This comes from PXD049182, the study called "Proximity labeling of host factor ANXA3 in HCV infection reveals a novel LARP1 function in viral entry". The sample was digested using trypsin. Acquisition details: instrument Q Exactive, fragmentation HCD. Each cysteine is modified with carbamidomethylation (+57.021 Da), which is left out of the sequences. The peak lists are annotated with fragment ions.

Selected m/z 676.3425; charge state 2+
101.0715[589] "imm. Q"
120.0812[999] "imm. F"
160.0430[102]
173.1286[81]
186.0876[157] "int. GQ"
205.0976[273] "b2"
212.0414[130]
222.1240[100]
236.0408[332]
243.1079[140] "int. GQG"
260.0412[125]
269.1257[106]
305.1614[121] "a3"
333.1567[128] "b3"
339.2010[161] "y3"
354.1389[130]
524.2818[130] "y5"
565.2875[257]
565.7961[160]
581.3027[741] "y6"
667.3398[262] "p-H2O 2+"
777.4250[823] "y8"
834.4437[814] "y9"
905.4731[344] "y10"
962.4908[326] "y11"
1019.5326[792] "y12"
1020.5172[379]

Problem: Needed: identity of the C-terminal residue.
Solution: Residue: arginine (R).

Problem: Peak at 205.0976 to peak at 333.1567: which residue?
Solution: Here the gap is 128.0591, a match for glutamine (Q) with its residue mass of 128.0586.

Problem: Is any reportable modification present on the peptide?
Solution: Yes. To report: a heavy SILAC label on R15.

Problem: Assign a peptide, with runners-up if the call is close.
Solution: FGQGGAGPVGGQGPR(+10.01)
ID confidence: 99%